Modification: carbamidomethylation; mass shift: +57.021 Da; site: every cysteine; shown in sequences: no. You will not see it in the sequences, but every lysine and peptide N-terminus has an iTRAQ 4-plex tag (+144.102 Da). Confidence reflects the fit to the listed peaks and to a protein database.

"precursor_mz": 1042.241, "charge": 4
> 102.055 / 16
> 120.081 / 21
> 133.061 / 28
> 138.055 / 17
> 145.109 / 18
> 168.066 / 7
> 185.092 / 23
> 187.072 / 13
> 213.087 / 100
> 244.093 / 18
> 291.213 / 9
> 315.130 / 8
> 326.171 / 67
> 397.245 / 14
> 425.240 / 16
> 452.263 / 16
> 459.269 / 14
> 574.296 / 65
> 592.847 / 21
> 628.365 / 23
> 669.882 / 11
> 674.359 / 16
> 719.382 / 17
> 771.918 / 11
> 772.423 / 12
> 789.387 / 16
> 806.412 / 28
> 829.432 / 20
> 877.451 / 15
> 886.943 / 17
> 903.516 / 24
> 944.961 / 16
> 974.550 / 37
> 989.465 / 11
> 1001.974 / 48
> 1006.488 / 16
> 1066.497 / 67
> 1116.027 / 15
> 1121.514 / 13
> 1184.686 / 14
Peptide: QSVDGKAPLATGEDDDDEVPDLVENFDEASKNEAN [secure]
Modifications: only the fixed ones; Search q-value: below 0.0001; From protein: Transcription factor BTF3 (Btf3, Q64152); Protein positions: 170-204; Species: Mus musculus
Annotation: internal PD = 213.087 | b18++ = 1066.497 | internal EVP = 326.171 | b4 = 574.296 | b17++ = 1001.974 | b7 = 974.550 | y1 = 133.061 | y6 = 806.412 | b6 = 903.516 | b10++ = 628.365 | internal PD-CO = 185.092 | immonium F = 120.081 | b9++ = 592.847 | b14++ = 829.432 | internal EN = 244.093 | whole tag = 145.109 | b15++ = 886.943 | y5 = 719.382 | b6++ = 452.263 | internal VPDL = 425.240 | y8 = 1006.488 | immonium E = 102.055 | y6-NH3 = 789.387 | b19++ = 1116.027 | y7 = 877.451 | b9 = 1184.686 | b3 = 459.269 | y2-NH3 = 187.072 | y9 = 1121.514 | b13++ isotope = 772.423 | y8-NH3 = 989.465 | b13++ = 771.918 | b11-H2O++ = 669.882 | y3-H2O = 315.130

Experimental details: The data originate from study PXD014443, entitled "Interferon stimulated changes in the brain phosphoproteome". Sample species: Mus musculus. Protease for the digest: trypsin. Spectra were acquired on Q Exactive.